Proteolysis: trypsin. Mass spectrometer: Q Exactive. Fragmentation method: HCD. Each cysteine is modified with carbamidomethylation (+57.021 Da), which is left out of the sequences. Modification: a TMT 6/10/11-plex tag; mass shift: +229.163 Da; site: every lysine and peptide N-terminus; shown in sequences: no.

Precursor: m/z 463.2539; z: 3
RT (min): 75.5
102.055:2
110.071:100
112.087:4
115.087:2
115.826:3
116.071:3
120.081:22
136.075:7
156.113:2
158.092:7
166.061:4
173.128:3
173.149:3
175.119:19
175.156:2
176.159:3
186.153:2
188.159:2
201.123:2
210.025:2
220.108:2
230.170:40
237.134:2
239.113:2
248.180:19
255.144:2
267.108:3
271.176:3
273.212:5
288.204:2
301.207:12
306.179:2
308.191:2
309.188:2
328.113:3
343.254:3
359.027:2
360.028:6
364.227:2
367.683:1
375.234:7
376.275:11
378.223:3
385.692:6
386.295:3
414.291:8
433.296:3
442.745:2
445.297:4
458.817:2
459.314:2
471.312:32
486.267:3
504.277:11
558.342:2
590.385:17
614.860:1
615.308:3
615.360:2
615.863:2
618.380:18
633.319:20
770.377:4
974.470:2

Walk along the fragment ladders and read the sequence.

Precursor at m/z 463.2539 and 3+, hence neutral mass 1386.740 Da.

Here is the y series, read from the C-terminus and starting from water plus a proton (19.018):
y1 175.119: +156.101 = R
y2 288.204: +113.085 = L/I
y3 375.234: +87.030 = S
y4 504.277: +129.043 = E
y5 633.319: +129.042 = E
y6 770.377: +137.058 = H
y8 974.470: +204.093 = tentatively F + G, order unknown
Beyond the last y ion, up to the whole peptide (MH+): 413.28 = tentatively A + L/I, after taking off the terminal +229.16, order unknown

b ions read from the N-terminal end; the starting point is a proton (1.007):
b1 301.207: +300.200 = A with the terminal +229.16
b2 414.291: +113.084 = L/I
b3 471.312: +57.021 = G
b4 618.380: +147.068 = F

Spectrum assigned to AIGFHEESLR (calc. 1386.746 Da). The ladders do not distinguish L from I.

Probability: 99%
Annotated peaks:
175.119	y1
288.204	y2
375.234	y3
504.277	y4
633.319	y5
770.377	y6
385.692	y6++
974.470	y8
301.207	b1
414.291	b2
471.312	b3
618.380	b4
378.223	b5++
442.745	b6++
158.092	y1-NH3
271.176	y2-NH3
486.267	y4-H2O
615.308	y5-H2O
273.212	a1
386.295	a2
590.385	a4
173.128	internal SL-CO
201.123	internal SL
239.113	internal HE-CO
267.108	internal HE
102.055	immonium E
110.071	immonium H
112.087	immonium R-NH3
120.081	immonium F
230.170	cleaved tag